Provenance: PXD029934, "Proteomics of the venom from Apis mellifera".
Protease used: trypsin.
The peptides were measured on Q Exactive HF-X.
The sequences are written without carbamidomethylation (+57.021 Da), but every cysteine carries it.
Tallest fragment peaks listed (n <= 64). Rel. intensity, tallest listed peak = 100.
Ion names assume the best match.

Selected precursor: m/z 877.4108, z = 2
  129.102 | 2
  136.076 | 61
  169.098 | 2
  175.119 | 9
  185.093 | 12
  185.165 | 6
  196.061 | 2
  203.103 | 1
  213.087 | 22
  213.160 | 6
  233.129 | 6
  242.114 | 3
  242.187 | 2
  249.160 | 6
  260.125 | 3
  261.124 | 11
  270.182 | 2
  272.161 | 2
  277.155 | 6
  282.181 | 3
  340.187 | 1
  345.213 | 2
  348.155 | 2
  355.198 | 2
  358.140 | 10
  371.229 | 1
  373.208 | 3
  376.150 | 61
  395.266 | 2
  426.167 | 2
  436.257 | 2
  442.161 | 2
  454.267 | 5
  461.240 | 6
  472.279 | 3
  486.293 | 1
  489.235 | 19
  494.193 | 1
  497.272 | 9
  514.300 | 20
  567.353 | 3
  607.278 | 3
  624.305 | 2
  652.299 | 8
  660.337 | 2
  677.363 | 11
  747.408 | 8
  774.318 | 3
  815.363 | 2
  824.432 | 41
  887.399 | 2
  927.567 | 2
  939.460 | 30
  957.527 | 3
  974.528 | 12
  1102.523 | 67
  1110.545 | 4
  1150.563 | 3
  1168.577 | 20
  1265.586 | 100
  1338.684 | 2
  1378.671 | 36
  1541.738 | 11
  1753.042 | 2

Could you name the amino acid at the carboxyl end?
Arginine, i.e. R.

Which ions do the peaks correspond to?
* 175.119 = y1
* 514.300 = y4
* 677.363 = y5
* 824.432 = y6
* 939.460 = y7
* 1102.523 = y8
* 1265.586 = y9
* 1378.671 = y10
* 1541.738 = y11
* 213.087 = b2
* 376.150 = b3
* 489.235 = b4
* 652.299 = b5
* 815.363 = b6
* 497.272 = y4-NH3
* 660.337 = y5-NH3
* 358.140 = b3-H2O
* 185.093 = a2
* 348.155 = a3
* 461.240 = a4
* 624.305 = a5
* 233.129 = int PY-CO
* 249.160 = int YL-CO
* 261.124 = int PY
* 277.155 = int YL
* 340.187 = int PLE
* 426.167 = int YDF
* 442.161 = int YYD
* 136.076 = Y immonium

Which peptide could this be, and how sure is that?
DPYLYYDFYPLER
Match probability: 99%
Alternatives: none in contention

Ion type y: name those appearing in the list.
y1, y4, y5, y6, y7, y8, y9, y10 and y11.